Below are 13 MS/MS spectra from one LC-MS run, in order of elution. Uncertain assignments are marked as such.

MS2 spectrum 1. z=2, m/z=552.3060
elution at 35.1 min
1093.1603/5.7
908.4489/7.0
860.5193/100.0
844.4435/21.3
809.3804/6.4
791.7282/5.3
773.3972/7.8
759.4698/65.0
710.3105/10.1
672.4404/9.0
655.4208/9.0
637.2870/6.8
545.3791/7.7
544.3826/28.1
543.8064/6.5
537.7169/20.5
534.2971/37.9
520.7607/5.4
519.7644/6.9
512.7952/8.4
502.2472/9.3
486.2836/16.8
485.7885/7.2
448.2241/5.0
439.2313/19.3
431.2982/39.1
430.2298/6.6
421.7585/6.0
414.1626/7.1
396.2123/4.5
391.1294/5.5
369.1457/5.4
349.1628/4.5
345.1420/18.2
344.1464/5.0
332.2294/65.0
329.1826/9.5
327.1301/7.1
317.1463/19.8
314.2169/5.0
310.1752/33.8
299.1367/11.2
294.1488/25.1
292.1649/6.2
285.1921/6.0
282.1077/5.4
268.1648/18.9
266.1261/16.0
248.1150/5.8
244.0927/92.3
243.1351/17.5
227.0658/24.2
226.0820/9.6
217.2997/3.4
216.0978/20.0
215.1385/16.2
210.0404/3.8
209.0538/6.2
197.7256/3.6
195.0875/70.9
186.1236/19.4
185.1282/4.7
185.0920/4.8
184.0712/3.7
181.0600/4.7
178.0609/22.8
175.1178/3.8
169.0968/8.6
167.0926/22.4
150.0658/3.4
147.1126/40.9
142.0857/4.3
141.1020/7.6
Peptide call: NETSLIGLTR (0.60) or none of these (0.40)
Interpreted peaks: {"860.5193": "y8", "244.0927": "b2", "759.4698": "y7", "227.0658": "b2-NH3", "216.0978": "a2", "317.1463": "a3", "345.1420": "b3", "486.2836": "y9-H2O++", "226.0820": "b2-H2O", "655.4208": "y6-NH3", "672.4404": "y6", "414.1626": "b4-H2O", "327.1301": "b3-H2O", "421.7585": "y8-H2O++", "175.1178": "y1"}

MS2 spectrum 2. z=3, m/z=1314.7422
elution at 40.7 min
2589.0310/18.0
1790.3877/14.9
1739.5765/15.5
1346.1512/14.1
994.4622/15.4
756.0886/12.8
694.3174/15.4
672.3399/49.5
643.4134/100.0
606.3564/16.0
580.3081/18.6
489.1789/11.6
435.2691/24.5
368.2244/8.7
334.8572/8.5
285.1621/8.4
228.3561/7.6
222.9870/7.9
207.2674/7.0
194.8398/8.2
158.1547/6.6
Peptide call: not identified

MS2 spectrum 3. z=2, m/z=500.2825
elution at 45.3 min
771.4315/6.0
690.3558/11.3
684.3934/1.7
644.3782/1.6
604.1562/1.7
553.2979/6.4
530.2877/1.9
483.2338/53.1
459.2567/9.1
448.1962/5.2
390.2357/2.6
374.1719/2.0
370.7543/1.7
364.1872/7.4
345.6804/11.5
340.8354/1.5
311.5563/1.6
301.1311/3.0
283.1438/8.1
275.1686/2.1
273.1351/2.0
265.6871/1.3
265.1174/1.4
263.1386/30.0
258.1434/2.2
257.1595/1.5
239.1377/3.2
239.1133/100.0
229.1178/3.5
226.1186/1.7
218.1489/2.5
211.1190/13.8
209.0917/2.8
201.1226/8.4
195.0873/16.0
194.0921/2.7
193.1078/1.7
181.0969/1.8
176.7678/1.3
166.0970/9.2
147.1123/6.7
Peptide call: no peptide assigned

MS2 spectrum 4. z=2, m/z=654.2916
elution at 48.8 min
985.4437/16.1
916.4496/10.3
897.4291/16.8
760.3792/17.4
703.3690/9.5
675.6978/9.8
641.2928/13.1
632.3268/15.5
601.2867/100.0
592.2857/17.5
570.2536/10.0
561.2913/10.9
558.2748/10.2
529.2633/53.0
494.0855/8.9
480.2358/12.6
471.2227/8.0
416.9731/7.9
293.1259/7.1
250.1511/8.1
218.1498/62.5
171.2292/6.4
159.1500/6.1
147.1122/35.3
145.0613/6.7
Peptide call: SGVMDGEALDDAK (0.75) or none of these (0.25)
Interpreted peaks: {"218.1498": "y2", "147.1122": "y1", "632.3268": "y6", "561.2913": "y5", "145.0613": "b2"}

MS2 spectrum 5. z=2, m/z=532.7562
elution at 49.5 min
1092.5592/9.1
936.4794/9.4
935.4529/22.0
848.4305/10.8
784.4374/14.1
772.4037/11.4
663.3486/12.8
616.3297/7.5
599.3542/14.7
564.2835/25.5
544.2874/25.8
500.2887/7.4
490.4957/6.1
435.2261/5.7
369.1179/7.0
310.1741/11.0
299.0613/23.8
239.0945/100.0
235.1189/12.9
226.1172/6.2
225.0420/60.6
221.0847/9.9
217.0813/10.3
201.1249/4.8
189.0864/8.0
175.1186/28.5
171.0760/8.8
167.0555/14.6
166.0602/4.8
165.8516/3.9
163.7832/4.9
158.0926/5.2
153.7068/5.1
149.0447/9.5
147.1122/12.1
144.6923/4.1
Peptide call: TDNAVM[+15.9949]IER (0.80) or none of these (0.20)
Interpreted peaks: {"175.1186": "y1", "564.2835": "y4", "599.3542": "y5-CH4SO", "663.3486": "y5", "848.4305": "y7", "217.0813": "b2", "189.0864": "a2", "158.0926": "y1-NH3"}

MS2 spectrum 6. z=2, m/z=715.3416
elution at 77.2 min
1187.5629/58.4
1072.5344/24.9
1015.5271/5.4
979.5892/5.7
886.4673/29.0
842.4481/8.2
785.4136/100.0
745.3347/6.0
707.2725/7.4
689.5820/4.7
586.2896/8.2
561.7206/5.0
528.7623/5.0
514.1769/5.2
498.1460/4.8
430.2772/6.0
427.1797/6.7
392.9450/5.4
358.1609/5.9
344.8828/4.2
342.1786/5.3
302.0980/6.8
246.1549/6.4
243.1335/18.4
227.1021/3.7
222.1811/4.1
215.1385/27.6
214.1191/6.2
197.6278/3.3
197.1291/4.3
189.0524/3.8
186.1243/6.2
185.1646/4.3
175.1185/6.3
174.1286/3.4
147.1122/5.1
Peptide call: LEDMAAAYTAFAR (0.50) or none of these (0.50)
Interpreted peaks: {"1187.5629": "y11", "215.1385": "a2", "1072.5344": "y10", "243.1335": "b2", "246.1549": "y2", "175.1185": "y1", "214.1191": "AAA internal", "358.1609": "b3"}

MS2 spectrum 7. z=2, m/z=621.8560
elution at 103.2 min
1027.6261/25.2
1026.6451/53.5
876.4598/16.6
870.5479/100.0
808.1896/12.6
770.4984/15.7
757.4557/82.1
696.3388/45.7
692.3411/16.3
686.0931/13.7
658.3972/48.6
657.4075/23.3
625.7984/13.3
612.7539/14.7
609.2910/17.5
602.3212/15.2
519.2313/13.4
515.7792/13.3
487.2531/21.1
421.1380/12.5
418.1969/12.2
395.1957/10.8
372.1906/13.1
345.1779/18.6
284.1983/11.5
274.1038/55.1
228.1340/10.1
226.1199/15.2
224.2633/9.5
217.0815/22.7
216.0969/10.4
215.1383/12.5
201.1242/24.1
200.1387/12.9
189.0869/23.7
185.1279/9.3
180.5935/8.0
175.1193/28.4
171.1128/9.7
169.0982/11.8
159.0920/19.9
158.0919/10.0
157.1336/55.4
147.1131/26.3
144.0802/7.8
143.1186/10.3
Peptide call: no confident match

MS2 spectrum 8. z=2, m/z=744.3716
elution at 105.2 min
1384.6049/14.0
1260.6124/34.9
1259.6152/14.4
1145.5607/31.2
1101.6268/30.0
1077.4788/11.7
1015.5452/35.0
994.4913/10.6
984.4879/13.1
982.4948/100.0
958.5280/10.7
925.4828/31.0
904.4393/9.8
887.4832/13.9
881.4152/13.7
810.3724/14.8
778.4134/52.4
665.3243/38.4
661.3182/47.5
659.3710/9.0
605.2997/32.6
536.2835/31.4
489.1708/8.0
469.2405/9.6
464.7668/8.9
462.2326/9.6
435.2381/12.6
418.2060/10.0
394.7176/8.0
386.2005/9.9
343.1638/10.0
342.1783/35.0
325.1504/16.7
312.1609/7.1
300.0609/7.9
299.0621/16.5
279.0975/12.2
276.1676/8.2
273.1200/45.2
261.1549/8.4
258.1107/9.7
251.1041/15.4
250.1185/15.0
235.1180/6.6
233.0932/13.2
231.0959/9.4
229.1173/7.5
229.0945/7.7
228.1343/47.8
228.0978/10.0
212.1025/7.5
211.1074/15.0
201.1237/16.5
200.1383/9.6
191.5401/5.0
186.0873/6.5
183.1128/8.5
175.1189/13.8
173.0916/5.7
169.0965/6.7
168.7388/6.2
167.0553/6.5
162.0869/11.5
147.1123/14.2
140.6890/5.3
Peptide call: no confident match

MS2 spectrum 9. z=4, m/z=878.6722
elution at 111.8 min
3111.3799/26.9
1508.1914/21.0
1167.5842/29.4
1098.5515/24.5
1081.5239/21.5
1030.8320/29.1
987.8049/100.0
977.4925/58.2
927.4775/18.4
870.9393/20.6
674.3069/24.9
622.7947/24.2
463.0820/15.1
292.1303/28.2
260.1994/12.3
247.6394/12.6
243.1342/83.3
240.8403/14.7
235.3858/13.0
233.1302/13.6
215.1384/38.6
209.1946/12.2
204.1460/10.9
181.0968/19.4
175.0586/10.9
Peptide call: no confident match

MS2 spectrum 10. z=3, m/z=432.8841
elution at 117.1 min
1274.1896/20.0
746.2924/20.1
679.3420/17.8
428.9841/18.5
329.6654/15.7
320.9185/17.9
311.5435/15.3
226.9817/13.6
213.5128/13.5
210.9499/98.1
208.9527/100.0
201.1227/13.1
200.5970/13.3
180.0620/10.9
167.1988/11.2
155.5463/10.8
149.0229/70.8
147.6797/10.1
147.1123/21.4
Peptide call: no reliable match

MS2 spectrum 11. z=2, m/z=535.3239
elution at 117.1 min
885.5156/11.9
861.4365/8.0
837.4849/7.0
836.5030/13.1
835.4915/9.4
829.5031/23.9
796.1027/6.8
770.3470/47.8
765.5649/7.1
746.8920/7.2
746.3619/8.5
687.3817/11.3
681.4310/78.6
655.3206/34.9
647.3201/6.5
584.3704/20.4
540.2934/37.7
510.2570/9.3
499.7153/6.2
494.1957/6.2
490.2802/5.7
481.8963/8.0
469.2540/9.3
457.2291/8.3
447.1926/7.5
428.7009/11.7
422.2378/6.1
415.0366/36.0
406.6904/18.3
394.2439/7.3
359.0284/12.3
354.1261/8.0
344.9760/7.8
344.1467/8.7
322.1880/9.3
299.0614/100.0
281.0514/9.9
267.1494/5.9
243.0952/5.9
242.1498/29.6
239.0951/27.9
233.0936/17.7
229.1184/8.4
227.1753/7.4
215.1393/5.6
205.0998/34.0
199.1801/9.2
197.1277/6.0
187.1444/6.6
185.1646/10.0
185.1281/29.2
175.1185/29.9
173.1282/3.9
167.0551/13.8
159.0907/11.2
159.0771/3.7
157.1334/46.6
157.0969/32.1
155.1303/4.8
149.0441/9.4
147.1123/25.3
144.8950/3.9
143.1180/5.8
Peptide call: ALGFPPNILK (0.70) or none of these (0.30)
Interpreted peaks: {"681.4310": "y6", "157.1334": "a2", "242.1498": "b3", "185.1281": "b2", "147.1123": "y1", "584.3704": "y5", "885.5156": "y8", "422.2378": "PPNI internal"}

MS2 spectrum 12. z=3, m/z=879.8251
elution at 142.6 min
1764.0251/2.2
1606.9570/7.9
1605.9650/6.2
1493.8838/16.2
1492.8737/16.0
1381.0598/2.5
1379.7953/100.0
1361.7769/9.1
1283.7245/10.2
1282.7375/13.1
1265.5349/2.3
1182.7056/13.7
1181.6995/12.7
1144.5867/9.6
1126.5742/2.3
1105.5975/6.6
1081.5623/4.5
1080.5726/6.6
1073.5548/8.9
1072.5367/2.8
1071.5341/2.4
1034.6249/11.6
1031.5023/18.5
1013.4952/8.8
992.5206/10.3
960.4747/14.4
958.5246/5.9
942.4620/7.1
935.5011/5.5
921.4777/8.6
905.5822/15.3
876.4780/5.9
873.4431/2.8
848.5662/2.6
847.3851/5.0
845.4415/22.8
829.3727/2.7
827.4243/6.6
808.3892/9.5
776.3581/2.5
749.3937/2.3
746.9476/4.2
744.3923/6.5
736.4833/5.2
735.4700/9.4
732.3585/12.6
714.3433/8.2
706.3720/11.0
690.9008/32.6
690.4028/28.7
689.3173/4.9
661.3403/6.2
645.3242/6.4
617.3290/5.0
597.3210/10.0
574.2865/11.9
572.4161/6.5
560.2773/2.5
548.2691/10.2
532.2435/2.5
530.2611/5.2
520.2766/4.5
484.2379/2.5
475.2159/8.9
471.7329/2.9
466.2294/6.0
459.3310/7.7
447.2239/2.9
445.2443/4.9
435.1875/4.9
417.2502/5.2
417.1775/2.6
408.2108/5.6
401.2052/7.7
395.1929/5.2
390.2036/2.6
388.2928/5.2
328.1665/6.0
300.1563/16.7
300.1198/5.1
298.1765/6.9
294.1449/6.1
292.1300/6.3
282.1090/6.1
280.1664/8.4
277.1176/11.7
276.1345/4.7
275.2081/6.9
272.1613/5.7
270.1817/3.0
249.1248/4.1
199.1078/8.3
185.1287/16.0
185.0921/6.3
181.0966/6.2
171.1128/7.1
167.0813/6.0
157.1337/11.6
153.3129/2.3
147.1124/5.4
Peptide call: no reliable match

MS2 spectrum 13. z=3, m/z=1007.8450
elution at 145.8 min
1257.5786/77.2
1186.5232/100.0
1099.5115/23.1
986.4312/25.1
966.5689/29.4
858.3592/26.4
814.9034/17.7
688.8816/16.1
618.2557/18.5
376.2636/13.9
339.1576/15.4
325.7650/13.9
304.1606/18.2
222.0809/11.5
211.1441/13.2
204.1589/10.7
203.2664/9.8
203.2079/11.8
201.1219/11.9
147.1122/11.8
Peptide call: LVGGGEIQIVNQSVDAALASLQYFEDER (0.90)
Interpreted peaks: {"1186.5232": "y9", "1257.5786": "y10", "966.5689": "b10", "858.3592": "y6", "986.4312": "y7", "1099.5115": "y8", "304.1606": "y2", "201.1219": "SL internal"}

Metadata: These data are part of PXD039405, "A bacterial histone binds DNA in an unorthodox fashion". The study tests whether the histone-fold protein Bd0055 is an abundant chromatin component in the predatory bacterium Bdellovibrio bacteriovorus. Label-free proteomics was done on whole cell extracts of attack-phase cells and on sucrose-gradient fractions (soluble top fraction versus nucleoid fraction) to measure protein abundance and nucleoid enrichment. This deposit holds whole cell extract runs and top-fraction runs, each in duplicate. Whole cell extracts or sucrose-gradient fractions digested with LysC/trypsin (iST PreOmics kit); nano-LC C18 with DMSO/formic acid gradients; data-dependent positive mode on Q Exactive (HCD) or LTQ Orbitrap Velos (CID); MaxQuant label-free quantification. Sample conditions: organism: Bdellovibrio bacteriovorus; material: cells; extract: whole cell extract; method: Q Exactive, HCD, 120 min gradient. Cleavage enzyme: trypsin. Acquired with HCD fragmentation.